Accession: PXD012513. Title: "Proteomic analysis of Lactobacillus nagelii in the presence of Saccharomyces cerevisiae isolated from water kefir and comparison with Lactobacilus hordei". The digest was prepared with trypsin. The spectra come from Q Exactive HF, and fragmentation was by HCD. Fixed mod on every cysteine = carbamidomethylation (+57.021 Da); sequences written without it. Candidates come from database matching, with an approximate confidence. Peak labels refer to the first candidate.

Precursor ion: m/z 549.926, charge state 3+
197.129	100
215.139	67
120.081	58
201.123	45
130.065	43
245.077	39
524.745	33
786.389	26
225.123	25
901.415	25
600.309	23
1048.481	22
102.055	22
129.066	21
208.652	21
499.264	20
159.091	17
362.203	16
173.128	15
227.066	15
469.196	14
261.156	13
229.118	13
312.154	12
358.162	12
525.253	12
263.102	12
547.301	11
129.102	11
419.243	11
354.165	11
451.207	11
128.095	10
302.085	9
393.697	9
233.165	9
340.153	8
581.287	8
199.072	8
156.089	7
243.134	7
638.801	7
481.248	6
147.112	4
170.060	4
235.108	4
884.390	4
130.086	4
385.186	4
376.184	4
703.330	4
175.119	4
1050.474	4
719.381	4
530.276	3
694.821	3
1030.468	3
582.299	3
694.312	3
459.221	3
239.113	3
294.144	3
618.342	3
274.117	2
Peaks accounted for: 215.139 = a2, 120.081 = F immonium, 201.123 = DI-CO internal, 245.077 = ED internal, 524.745 = y8++, 786.389 = y6, 225.123 = b2-H2O, 901.415 = y7, 600.309 = y5, 102.055 = a1, 499.264 = y4, 159.091 = W immonium, 362.203 = y3, 227.066 = ED-H2O internal, 469.196 = b4-H2O, 261.156 = y2, 229.118 = DI internal, 358.162 = IED internal, 263.102 = FD internal, 129.102 = y1-H2O, 354.165 = b3-H2O, 451.207 = y7++, 393.697 = y6++, 340.153 = IED-H2O internal, 581.287 = y9++, 243.134 = b2, 638.801 = y10++, 481.248 = y4-H2O, 147.112 = y1, 235.108 = FD-CO internal, 884.390 = y7-NH3, 130.086 = y1-NH3, 385.186 = y6-NH3++, 376.184 = DIF internal, 582.299 = y5-H2O, 694.312 = b11++, 239.113 = TH internal
Ranked matches:
1. EIEDIFDWTHTNK, near certain
Formula: C74H106N18O25 | Calculated monoisotopic mass: 1646.7577 Da | Explained intensity: 63% | From protein: ribonucleoside-diphosphate reductase (BSQ49_02840, A0A3Q8CSE3) | Protein's organism: Liquorilactobacillus hordei | Order not shown by the fragments: E1-I2